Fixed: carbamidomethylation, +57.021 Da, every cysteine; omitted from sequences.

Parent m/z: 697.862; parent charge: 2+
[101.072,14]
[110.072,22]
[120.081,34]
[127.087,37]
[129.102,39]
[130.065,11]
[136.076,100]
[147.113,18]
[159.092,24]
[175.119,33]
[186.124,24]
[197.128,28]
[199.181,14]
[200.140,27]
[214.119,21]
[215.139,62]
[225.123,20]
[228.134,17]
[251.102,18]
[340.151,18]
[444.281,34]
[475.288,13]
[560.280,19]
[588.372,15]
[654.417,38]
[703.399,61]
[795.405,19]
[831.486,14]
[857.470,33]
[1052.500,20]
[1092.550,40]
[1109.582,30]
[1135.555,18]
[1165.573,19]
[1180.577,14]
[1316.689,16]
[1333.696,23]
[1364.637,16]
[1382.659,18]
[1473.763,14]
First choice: no confident match

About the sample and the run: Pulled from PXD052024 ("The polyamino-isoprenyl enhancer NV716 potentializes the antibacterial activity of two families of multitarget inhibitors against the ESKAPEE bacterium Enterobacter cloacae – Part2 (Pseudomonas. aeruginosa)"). Source species: Pseudomonas aeruginosa BWHPSA046. Sample details: strain: PAO1; material: total cell lysate; extract: streptavidin enrichment of desthiobiotin-clicked proteins. Digestion protease: trypsin. Analysis was carried out on Q Exactive Plus. Multiply charged fragments may be listed at their singly charged m/z, since the data were charge-deconvoluted.